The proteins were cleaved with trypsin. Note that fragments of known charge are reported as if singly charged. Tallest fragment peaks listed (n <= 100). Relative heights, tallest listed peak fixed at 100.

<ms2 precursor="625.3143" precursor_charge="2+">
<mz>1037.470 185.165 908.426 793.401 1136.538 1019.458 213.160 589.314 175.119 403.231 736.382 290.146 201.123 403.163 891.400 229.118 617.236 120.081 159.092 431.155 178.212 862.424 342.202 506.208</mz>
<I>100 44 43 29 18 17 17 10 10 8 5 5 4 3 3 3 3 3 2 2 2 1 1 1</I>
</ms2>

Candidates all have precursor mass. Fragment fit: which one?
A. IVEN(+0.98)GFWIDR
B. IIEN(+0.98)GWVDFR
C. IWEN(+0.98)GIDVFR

The answer is A. How many b and y ions match? 11 for A, 2 for B and 2 for C.

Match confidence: very high
Annotation:
| m/z | ion |
|---|---|
| 120.08 | Imm-F |
| 159.09 | Imm-W |
| 175.12 | y1 |
| 185.17 | a2 |
| 201.12 | internal-VE-CO |
| 213.16 | b2 |
| 229.12 | internal-VE |
| 290.15 | y2 |
| 342.20 | b3 |
| 403.23 | y3 |
| 506.21 | internal-N(+0.98)GFW |
| 589.31 | y4 |
| 736.38 | y5 |
| 793.40 | y6 |
| 891.40 | y7-NH3 |
| 908.43 | y7 |
| 1019.46 | y8-H2O |
| 1037.47 | y8 |
| 1136.54 | y9 |